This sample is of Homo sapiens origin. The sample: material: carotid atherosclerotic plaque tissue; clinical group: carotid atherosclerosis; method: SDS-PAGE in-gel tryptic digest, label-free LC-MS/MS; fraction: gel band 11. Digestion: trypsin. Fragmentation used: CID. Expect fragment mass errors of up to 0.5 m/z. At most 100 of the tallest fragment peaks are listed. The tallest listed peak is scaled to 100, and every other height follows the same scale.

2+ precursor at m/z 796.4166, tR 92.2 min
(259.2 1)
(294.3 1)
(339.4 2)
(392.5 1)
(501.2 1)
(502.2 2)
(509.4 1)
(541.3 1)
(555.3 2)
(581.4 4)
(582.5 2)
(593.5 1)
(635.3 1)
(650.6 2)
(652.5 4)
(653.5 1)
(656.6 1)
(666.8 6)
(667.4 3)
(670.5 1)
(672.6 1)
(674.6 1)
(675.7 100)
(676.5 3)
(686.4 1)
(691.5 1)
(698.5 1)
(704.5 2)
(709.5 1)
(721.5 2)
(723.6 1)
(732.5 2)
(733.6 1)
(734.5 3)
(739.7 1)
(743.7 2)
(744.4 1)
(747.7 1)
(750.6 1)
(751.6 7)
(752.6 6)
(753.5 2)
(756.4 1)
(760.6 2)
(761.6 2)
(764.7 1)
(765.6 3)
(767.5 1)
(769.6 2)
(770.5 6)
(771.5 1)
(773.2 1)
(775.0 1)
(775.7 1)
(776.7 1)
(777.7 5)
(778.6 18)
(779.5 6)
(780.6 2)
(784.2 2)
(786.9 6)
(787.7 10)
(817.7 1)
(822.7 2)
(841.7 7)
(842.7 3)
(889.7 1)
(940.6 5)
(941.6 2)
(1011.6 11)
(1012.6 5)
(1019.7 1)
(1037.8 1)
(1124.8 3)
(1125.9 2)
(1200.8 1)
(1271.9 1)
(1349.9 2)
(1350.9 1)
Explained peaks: [(675.7, "y12++"), (1011.6, "y9+"), (787.7, "precursor-H2O++"), (751.6, "b7+"), (770.5, "y6+"), (940.6, "y8+"), (1012.6, "y9+ isotope"), (581.4, "b5+"), (652.5, "b6+"), (1124.8, "y10+"), (734.5, "b7-NH3+"), (941.6, "y8+ isotope"), (1349.9, "y12+"), (555.3, "y4+"), (822.7, "b8+"), (582.5, "b5+ isotope"), (1125.9, "y10+ isotope"), (653.5, "b6+ isotope"), (771.5, "y6+ isotope"), (1350.9, "y12+ isotope")]
Call: LEPQIAVANTYAC[Propionamide]K - 0.75; or another sequence or form - 0.25
Observed mass: 1590.819 Da